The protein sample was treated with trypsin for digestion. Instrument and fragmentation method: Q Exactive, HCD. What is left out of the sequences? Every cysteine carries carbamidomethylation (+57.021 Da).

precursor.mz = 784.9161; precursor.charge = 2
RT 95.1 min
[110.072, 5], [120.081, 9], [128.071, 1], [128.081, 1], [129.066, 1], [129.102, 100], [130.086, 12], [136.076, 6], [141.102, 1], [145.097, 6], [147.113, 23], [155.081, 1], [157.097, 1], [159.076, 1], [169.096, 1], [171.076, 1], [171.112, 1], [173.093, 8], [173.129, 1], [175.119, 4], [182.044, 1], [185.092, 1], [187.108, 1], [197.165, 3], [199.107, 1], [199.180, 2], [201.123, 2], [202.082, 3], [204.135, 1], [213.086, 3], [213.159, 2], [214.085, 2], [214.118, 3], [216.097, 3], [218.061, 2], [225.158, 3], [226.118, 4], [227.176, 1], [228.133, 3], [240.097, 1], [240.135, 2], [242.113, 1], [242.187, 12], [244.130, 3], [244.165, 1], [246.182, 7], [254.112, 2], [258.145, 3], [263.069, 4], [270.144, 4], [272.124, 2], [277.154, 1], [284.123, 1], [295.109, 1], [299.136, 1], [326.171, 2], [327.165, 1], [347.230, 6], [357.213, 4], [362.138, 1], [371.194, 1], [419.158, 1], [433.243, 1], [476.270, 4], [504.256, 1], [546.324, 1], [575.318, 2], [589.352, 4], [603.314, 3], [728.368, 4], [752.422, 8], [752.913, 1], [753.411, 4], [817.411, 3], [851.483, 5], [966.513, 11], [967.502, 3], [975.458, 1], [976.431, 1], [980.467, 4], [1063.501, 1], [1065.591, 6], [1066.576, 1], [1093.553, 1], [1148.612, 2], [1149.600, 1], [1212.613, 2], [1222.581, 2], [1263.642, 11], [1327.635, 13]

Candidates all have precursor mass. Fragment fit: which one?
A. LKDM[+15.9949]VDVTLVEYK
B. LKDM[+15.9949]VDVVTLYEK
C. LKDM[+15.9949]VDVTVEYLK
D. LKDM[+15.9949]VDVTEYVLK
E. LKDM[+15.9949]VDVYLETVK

E. Compare the matched b and y ions: 13 for A, 13 for B, 13 for C, 13 for D and 20 for E.

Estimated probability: 0.99
Fragment ions:
- 129.102: y1-H2O
- 147.113: y1
- 1327.635: y11
- 242.187: b2
- 130.086: y1-NH3
- 966.513: y8
- 1263.642: y11-CH4SO
- 752.422: y6
- 246.182: y2
- 347.230: y3
- 136.076: Imm-Y
- 1065.591: y9
- 851.483: y7
- 753.411: b7-CH4SO
- 980.467: b8
- 589.352: y5
- 476.270: y4
- 357.213: b3
- 728.368: y12²⁺
- 817.411: b7
- 603.314: b5
- 225.158: b2-NH3
- 1212.613: y10
- 1222.581: b10
- 575.318: a5
- 1148.612: y10-CH4SO
- 1093.553: b9
- 362.138: internal DM[+15.9949]V
- 504.256: b4
- 752.913: precursor-CH4SO²⁺